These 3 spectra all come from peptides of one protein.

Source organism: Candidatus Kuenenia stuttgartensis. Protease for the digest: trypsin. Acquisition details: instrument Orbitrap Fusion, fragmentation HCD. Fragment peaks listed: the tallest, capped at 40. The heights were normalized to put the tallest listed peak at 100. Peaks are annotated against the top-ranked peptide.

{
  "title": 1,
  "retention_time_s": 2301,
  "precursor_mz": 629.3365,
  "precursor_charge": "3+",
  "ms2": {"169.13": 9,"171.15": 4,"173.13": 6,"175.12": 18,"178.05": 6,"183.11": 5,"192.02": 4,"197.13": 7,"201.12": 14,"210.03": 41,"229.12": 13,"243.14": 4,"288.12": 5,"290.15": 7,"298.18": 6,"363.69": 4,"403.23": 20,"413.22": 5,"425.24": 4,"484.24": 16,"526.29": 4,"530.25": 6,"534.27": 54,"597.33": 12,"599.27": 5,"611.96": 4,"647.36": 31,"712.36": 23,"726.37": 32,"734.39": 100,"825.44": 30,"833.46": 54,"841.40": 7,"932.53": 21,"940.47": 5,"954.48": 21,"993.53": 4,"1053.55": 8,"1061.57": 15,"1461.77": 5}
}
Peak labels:
  175.12 y1+
  290.15 y2+
  403.23 y3+
  534.27 y4+
  647.36 y5+
  734.39 y6+
  833.46 y7+
  932.53 y8+
  1061.57 y9+
  1461.77 y13+
  229.12 b2+
  425.24 b4+
  526.29 b5+
  712.36 b7+
  825.44 b8+
  954.48 b9+
  1053.55 b10+
  201.12 a2+
  298.18 a3+
  169.13 int PV-CO
  197.13 int PV
  243.14 int EI
  288.12 int TGE
  484.24 int PVTGE
  597.33 int PVTGEI
ID: IDPVTGEIEVVSLMIDR
Estimated confidence: very high

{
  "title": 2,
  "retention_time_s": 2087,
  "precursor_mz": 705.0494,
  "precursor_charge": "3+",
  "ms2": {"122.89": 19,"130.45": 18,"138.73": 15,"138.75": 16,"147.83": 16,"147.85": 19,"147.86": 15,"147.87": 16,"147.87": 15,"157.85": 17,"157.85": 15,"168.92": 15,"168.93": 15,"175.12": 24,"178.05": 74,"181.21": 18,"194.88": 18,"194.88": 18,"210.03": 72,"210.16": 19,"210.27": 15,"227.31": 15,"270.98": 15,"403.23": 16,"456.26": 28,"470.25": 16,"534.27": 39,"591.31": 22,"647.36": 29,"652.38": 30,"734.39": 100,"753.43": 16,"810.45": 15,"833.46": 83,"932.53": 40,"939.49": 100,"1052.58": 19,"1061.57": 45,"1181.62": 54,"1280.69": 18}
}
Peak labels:
  175.12 y1+
  403.23 y3+
  534.27 y4+
  647.36 y5+
  734.39 y6+
  833.46 y7+
  932.53 y8+
  1061.57 y9+
  456.26 b4+
  652.38 b6+
  753.43 b7+
  810.45 b8+
  939.49 b9+
  470.25 b9++
  1052.58 b10+
  1181.62 b11+
  591.31 b11++
  1280.69 b12+
ID: ARIDPVTGEIEVVSLMIDR
Estimated confidence: very high

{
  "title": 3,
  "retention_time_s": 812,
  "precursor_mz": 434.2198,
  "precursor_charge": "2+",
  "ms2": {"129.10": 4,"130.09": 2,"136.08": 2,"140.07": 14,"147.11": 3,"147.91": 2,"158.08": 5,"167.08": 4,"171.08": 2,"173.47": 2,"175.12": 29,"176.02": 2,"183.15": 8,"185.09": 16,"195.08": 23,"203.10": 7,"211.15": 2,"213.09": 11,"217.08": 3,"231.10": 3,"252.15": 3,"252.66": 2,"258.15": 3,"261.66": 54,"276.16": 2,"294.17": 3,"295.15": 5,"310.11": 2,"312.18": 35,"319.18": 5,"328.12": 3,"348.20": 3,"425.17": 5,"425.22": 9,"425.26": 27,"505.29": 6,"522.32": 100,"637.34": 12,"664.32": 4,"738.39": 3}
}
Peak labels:
  175.12 y1+
  312.18 y2+
  425.26 y3+
  522.32 y4+
  261.66 y4++
  637.34 y5+
  319.18 y5++
  738.39 y6+
  231.10 b2+
  294.17 y2-H2O+
  295.15 y2-NH3+
  505.29 y4-NH3+
  213.09 b2-H2O+
  328.12 b3-H2O+
  425.17 b4-H2O+
  203.10 a2+
  425.22 p-H2O++
  183.15 int PL-CO
  211.15 int PL
  217.08 int TD
  348.20 int PLH
ID: ETDPLHR
Estimated confidence: very high

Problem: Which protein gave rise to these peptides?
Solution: Heptaheme protein (KsCSTR_28150, Q1Q0T8, Kuenenia stuttgartiensis).

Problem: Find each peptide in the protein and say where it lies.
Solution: ARIDPVTGEIEVVSLMIDR (57-75), IDPVTGEIEVVSLMIDR (59-75), ETDPLHR (175-181).

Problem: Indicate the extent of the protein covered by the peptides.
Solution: 26 of 347 residues (7%).